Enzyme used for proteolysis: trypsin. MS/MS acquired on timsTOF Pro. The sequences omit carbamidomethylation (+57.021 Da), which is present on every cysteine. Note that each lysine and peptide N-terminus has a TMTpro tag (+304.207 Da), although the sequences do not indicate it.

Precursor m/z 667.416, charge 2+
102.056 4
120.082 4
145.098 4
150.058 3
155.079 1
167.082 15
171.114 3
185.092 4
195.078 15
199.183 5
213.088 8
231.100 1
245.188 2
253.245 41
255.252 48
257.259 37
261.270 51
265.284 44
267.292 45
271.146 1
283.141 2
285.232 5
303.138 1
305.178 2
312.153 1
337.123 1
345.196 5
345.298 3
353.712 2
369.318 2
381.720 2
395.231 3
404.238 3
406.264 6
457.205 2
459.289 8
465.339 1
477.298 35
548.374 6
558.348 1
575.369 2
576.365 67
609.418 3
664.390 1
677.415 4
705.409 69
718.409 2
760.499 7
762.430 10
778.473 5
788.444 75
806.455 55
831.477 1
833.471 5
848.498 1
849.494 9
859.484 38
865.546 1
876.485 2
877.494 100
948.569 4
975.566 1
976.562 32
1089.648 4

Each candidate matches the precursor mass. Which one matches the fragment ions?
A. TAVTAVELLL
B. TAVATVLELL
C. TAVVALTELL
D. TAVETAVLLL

TAVETAVLLL, choice D.

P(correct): 0.99
Assigned peaks: 102.056 E immonium; 171.114 internal-AV; 245.188 y2; 406.264 b1; 459.289 b2-H2O; 477.298 b2; 548.374 a3; 576.365 b3; 677.415 a4; 705.409 b4; 788.444 b5-H2O; 806.455 b5; 849.494 a6; 859.484 b6-H2O; 877.494 b6; 948.569 a7; 976.562 b7; 1089.648 b8